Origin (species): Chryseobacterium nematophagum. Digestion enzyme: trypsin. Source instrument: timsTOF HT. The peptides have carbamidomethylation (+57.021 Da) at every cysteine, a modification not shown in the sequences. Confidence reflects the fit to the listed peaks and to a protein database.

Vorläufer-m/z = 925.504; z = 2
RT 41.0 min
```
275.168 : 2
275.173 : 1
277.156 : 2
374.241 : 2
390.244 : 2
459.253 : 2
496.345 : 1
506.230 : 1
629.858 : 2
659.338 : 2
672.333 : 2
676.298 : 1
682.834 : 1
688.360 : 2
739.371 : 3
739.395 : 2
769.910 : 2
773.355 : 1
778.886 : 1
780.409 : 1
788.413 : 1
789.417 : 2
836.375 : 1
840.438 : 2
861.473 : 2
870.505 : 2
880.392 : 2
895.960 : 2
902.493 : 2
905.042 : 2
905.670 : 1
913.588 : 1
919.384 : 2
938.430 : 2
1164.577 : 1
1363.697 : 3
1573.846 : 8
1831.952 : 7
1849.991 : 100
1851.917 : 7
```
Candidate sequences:
1. YILSDN(deam)TQ(deam)KVAQIVKQ | 80%
Neutral mass: 1848.993 Da
Annotation: 1849.991 precursor; 1573.846 y14; 1363.697 b12; 277.156 b2; 374.241 y3; 629.858 y11++; 390.244 b3; 1164.577 b10; 788.413 b14++; 913.588 y8; 275.173 y2